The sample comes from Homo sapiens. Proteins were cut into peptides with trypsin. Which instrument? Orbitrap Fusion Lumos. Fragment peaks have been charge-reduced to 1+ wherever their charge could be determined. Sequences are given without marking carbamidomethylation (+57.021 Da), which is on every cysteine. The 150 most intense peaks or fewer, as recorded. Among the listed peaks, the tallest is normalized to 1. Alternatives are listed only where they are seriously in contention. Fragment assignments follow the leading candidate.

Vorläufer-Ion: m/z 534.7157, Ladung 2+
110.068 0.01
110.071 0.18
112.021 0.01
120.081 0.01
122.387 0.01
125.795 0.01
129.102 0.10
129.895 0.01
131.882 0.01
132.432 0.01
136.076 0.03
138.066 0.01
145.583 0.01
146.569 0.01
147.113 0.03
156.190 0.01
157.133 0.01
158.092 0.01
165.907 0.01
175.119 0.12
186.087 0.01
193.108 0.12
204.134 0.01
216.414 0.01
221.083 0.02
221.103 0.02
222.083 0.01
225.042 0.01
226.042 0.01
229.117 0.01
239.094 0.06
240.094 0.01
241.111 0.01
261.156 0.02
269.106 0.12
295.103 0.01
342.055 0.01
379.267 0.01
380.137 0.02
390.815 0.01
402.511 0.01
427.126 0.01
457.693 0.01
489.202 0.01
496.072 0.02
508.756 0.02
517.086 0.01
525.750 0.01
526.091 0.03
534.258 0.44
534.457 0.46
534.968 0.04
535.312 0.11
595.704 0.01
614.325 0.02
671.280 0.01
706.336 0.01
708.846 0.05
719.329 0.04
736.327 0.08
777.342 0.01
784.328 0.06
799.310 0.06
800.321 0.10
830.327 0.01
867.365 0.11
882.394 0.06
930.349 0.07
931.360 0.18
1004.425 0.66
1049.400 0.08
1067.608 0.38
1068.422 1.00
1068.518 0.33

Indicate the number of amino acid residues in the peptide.
8 amino acid residues.

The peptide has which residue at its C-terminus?
Arginine, written R.

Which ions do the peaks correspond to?
175.119 y1 +R | 671.280 y5 | 800.321 y6 +E | 931.360 y7 +M | 269.106 b2 +HM | 158.092 y1-NH3 | 736.327 y6-CH4SO | 867.365 y7-CH4SO | 380.137 b3-H2O | 241.111 a2 | 1068.422 parent | 110.071 Imm-H | 136.076 Imm-Y

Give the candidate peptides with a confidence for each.
HMEM(ox)YADR
ID confidence: secure, 99%
Also possible: none in contention

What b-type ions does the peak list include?
b2.

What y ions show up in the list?
y1, y5, y6 and y7.